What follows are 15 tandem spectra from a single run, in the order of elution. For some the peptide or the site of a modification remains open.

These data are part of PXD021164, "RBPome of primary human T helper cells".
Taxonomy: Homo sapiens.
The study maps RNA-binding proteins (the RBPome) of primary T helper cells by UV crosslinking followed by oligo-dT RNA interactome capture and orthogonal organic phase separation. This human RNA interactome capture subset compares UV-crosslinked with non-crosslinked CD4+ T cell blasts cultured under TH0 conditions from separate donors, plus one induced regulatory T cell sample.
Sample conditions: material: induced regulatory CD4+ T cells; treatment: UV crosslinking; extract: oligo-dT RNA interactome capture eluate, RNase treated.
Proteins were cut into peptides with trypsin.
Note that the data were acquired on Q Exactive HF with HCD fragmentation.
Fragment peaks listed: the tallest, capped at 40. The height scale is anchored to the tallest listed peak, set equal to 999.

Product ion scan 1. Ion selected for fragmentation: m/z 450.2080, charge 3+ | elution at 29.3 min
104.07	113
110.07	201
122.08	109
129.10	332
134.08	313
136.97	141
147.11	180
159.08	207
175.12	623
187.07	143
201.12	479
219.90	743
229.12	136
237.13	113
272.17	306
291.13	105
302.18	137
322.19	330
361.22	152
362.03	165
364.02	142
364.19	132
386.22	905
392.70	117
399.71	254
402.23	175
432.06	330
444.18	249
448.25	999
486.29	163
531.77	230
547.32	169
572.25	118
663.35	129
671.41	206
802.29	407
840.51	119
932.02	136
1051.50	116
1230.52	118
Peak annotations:
  175.12 y(1) +R
  361.22 y(3) +SV
  448.25 y(4) +S
  547.32 y(5) +V
  444.18 b(3) +(+57.02)-RDD
  572.25 b(4) +Q
  802.29 b(6) +DD
Candidates, best first:
  (+57.02)-RDDQDDVSSVR | weak, 55%
  RDD(+57.02)QDDVSSVR | very weak, 10%
  RD(+57.02)DQDDVSSVR | very weak, 10%
  other | very weak, 25%
The site of the modification is ambiguous.

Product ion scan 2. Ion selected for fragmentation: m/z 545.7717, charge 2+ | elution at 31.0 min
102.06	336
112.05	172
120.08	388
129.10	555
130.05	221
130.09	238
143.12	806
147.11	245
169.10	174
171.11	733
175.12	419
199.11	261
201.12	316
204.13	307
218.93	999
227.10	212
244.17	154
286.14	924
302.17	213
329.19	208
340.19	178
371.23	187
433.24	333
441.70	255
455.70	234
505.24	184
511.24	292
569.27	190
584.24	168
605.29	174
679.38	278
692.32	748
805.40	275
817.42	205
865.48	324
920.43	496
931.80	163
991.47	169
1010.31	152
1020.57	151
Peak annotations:
  147.11 y(1) +K
  605.29 y(5)
  692.32 y(6) +S
  805.40 y(7) +I
  920.43 y(8) +D
  991.47 y(9) +A
  171.11 b(2) +VA
  286.14 b(3) +D
  129.10 y(1)-H2O
  130.09 y(1)-NH3
  143.12 a(2)
Candidates, best first:
  VADISGD(+57.02)TQK | very weak, 35%
  other | moderate, 65%

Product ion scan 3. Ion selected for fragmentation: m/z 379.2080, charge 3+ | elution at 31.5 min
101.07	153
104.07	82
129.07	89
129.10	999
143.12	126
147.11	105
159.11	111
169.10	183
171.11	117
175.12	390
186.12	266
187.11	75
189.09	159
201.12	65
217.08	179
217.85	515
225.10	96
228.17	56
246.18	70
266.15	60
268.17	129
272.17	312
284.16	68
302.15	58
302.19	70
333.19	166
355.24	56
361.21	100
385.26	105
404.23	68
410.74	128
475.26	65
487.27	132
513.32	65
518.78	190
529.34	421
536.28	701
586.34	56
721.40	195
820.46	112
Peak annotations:
  175.12 y(1) +R
  536.28 y(4) +PTY
  721.40 y(5) +K(+57.02)
  361.21 y(5)²⁺
  820.46 y(6) +V
  410.74 y(6)²⁺
  475.26 y(7)²⁺ +E
  518.78 y(8)²⁺ +S
  187.11 b(2) +VS
  169.10 b(2)-H2O
  159.11 a(2)
Candidates, best first:
  VSEVK(+57.02)PTYR | strong, 90%

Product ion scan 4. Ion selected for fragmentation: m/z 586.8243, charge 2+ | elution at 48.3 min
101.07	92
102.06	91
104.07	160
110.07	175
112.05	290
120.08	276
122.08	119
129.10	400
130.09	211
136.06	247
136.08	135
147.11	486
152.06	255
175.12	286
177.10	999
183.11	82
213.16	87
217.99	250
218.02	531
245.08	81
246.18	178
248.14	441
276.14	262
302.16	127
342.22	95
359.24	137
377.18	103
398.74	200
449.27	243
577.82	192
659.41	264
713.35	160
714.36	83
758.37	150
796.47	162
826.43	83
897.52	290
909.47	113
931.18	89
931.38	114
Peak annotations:
  147.11 y(1) +K
  246.18 y(2) +V
  659.41 y(7)
  796.47 y(8) +H
  398.74 y(8)²⁺
  897.52 y(9) +T
  449.27 y(9)²⁺
  276.14 b(2) +(+57.02)-FA
  377.18 b(3) +T
  713.35 b(7)
  826.43 b(8) +L
  129.10 y(1)-H2O
  130.09 y(1)-NH3
  909.47 b(9)-H2O
  177.10 a(1)
  248.14 a(2)
  577.82 precursor-H2O²⁺
  110.07 immonium H
  120.08 immonium F
Candidates, best first:
  (+57.02)-FATHGAALTVK | moderate, 70%
  other | very weak, 30%

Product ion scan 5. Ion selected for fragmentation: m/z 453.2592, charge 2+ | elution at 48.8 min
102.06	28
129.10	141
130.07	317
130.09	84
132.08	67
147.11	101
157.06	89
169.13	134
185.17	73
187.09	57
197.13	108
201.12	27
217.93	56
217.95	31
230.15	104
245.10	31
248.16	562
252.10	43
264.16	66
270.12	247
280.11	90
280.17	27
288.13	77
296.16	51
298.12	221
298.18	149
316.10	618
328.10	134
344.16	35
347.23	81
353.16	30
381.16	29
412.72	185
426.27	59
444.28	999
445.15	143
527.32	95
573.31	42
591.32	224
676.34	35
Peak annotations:
  147.11 y(1) +K
  129.10 y(1)-H2O
  130.09 y(1)-NH3
  676.34 y(6)-NH3
  185.17 a(2)
Candidates, best first:
  VIQALAM(+31.99)K | very weak, 30%
  other | moderate, 70%

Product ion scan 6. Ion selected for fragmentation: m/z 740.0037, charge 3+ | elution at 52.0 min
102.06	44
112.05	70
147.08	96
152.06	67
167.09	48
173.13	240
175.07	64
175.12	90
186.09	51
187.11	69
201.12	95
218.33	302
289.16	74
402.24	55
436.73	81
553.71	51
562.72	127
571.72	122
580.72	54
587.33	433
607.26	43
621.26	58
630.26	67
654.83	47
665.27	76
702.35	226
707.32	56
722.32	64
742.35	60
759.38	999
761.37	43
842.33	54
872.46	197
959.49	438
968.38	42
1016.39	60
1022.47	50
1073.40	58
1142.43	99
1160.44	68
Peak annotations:
  175.12 y(1) +R
  289.16 y(2) +N
  402.24 y(3) +L
  587.33 y(5) +GQ
  702.35 y(6) +D
  759.38 y(7) +G
  872.46 y(8) +L
  436.73 y(8)²⁺
  959.49 y(9) +S
  175.07 b(2) +SS
  1016.39 b(10)
  1160.44 b(12) +GS
  580.72 b(12)²⁺
  630.26 b(13)²⁺ +V
  742.35 y(7)-NH3
  1142.43 b(12)-H2O
  571.72 b(12)-H2O²⁺
  621.26 b(13)-H2O²⁺
  147.08 a(2)
  173.13 int. SL-CO
  186.09 int. GQ
  187.11 int. SV
  201.12 int. SL
  102.06 immonium E
Candidates, best first:
  SSGGSEH(+57.02)STEGSVSLGDGQLNR | weak, 50%
  SSGGSEHSTE(+57.02)GSVSLGDGQLNR | very weak, 10%
  SSGGSE(+57.02)HSTEGSVSLGDGQLNR | very weak, 10%
  other | very weak, 30%
The site of the modification is ambiguous.

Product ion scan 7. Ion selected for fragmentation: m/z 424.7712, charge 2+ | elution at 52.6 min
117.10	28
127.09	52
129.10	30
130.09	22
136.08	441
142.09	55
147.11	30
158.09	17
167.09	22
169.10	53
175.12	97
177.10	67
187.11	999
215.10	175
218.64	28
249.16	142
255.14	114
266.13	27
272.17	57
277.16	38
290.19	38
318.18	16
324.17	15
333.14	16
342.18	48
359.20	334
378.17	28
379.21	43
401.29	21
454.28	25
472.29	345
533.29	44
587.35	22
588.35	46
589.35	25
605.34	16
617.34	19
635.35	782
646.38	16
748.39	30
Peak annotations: no ion series assigned
Candidates, best first: no peptide assigned

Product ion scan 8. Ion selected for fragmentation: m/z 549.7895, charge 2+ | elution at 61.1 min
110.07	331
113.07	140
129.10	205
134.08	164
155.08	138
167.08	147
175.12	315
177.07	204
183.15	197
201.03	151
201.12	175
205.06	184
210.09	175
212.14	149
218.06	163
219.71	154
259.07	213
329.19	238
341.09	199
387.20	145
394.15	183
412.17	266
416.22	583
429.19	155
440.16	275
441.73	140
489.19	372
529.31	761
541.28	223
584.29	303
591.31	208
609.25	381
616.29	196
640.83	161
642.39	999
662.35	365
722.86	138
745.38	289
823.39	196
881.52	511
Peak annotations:
  175.12 y(1) +R
  329.19 y(3) +GP
  416.22 y(4) +S
  529.31 y(5) +L
  642.39 y(6) +L
  881.52 y(9) +GT(-18.01)V
  218.06 b(2) +GC(+57.02)
  541.28 precursor-NH3²⁺
Candidates, best first:
  GC(+57.02)GT(-18.01)VLLSGPR | strong, 85%
  other | very weak, 15%

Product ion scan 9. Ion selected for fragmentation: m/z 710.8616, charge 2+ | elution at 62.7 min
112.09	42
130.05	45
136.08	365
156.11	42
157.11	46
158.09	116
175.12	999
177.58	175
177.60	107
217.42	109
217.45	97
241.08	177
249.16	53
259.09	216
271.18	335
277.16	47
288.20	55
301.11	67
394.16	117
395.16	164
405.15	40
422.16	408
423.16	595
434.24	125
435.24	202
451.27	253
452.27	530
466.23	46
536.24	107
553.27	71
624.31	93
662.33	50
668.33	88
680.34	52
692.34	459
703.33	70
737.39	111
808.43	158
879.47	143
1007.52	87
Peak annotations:
  175.12 y(1) +R
  553.27 y(4) +SQY
  624.31 y(5) +A
  737.39 y(6) +L
  808.43 y(7) +A
  879.47 y(8) +A
  1007.52 y(9) +Q
  157.11 y(1)-H2O
  158.09 y(1)-NH3
  536.24 y(4)-NH3
  301.11 int. N(+0.98)GQ
  112.09 immonium R-NH3
  136.08 immonium Y
Candidates, best first:
  LN(+0.98)GQQAALASQYR | very strong, 98%

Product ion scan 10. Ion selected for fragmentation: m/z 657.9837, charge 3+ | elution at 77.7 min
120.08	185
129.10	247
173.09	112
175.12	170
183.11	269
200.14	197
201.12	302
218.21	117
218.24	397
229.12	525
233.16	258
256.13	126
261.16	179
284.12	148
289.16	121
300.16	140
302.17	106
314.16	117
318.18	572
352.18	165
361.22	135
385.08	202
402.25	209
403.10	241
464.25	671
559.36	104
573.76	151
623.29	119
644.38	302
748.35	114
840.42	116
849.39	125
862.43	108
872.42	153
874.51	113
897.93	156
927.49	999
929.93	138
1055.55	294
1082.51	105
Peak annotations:
  175.12 y(1) +R
  289.16 y(3) +GG
  402.25 y(4) +L
  573.76 y(10)²⁺
  623.29 y(11)²⁺ +V
  872.42 y(16)²⁺
  929.93 y(17)²⁺ +D
  229.12 b(2) +LD
  300.16 b(3) +A
  1082.51 y(10)-CH4SO
  840.42 y(16)-CH4SO²⁺
  897.93 y(17)-CH4SO²⁺
  201.12 a(2)
Candidates, best first:
  LDAENAIVHM(+15.99)GGQW(+31.99)LGGR | strong, 85%
  other | very weak, 15%

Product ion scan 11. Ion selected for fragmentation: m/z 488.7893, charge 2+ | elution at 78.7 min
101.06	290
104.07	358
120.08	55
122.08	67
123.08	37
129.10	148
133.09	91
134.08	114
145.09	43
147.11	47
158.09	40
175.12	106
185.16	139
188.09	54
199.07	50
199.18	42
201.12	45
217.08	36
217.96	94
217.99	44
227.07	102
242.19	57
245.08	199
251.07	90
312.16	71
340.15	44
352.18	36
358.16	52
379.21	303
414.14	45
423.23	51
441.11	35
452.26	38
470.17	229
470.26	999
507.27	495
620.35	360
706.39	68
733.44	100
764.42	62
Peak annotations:
  147.11 y(1) +K
  423.23 y(3) +LM(+31.99)
  764.42 y(6) +EVL
  129.10 y(1)-H2O
  185.16 a(2)
Candidates, best first:
  IVEVLLM(+31.99)K | very weak, 35%
  other | moderate, 65%

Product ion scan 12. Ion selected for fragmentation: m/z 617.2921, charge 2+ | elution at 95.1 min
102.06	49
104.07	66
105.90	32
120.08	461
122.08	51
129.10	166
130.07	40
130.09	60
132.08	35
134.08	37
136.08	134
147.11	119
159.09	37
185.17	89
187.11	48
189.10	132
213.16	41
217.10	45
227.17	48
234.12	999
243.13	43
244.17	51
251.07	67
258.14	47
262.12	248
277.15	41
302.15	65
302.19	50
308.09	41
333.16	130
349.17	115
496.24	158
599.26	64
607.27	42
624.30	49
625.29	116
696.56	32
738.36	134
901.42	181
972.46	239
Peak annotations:
  147.11 y(1) +K
  349.17 y(3) +SD
  496.24 y(4) +F
  625.29 y(5) +E
  738.36 y(6) +I
  901.42 y(7) +Y
  262.12 b(2) +(+57.02)-GF
  333.16 b(3) +A
  972.46 b(8)
  129.10 y(1)-H2O
  130.09 y(1)-NH3
  607.27 y(5)-H2O
  234.12 a(2)
  243.13 int. IE
  277.15 int. YI
  102.06 immonium E
  120.08 immonium F
  136.08 immonium Y
Candidates, best first:
  (+57.02)-GFAYIEFSDK | moderate, 70%
  other | very weak, 30%

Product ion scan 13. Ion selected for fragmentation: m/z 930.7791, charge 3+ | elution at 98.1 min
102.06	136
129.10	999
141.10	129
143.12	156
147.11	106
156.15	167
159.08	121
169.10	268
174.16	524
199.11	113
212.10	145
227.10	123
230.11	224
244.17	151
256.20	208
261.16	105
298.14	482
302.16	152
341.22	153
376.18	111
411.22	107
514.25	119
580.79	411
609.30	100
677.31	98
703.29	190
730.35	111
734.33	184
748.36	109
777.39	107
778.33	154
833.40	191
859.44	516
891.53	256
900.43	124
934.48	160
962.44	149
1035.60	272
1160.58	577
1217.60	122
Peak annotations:
  147.11 y(1) +K
  261.16 y(2) +N
  376.18 y(3) +D
  934.48 y(9)
  1160.58 y(11) +PE
  580.79 y(11)²⁺
  514.25 b(4)
  677.31 b(5) +Y
  734.33 b(6) +G
  833.40 b(7) +V
  962.44 b(8) +E
  129.10 y(1)-H2O
  859.44 y(8)-H2O
  777.39 y(15)-NH3²⁺
  143.12 a(1)
  256.20 a(2)
  298.14 int. EPA
  411.22 int. PAEL
  102.06 immonium E
Candidates, best first:
  (+57.02)-LIDDYGVEEEPAELPEGTSLTVDNK | very weak, 35%
  other | moderate, 65%

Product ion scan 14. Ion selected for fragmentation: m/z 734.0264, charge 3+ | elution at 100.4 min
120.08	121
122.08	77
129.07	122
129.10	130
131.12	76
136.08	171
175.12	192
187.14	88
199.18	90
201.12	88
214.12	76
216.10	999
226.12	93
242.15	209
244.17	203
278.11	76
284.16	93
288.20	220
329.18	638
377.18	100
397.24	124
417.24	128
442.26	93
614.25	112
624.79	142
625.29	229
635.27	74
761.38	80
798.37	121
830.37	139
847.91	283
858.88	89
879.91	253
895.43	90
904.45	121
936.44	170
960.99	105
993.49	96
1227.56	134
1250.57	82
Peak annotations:
  175.12 y(1) +R
  288.20 y(2) +L
  417.24 y(3) +E
  635.27 y(10)²⁺
  830.37 y(13)²⁺ +NYL
  879.91 y(14)²⁺ +V
  936.44 y(15)²⁺ +I
  216.10 b(2) +TN
  329.18 b(3) +L
  442.26 b(4) +I
  798.37 y(13)-CH4SO²⁺
  847.91 y(14)-CH4SO²⁺
  904.45 y(15)-CH4SO²⁺
  214.12 int. VN
  226.12 int. PQ
  278.11 int. NY
  377.18 int. VNY
  136.08 immonium Y
Candidates, best first:
  TNLIVNYLPQNM(+15.99)TQDELR with a sodium ion in place of a proton (+21.982 Da); the site is not settled | weak, 40%
  other | weak, 60%

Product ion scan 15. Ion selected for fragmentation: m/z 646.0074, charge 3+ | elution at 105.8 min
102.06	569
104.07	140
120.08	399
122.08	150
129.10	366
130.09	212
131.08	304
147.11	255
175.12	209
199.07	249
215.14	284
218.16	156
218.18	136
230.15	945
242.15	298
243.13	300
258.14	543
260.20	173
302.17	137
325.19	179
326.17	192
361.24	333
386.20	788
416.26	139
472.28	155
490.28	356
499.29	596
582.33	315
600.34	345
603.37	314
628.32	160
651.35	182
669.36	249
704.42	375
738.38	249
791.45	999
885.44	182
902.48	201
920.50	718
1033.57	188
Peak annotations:
  147.11 y(1) +K
  260.20 y(2) +L
  361.24 y(3) +T
  490.28 y(4) +E
  603.37 y(5) +L
  704.42 y(6) +T
  791.45 y(7) +S
  920.50 y(8) +E
  1033.57 y(9) +L
  258.14 b(2) +(+57.02)-TV
  386.20 b(3) +Q
  499.29 b(4) +L
  600.34 b(5) +T
  129.10 y(1)-H2O
  130.09 y(1)-NH3
  472.28 y(4)-H2O
  902.48 y(8)-H2O
  582.33 b(5)-H2O
  669.36 b(6)-H2O
  885.44 b(8)-H2O
  131.08 a(1)
  230.15 a(2)
  215.14 int. LT
  242.15 int. QL
  243.13 int. EL
  302.17 int. LTS
  102.06 immonium E
Candidates, best first:
  (+57.02)-TVQLTSSELESTLETLK | moderate, 70%
  other | very weak, 30%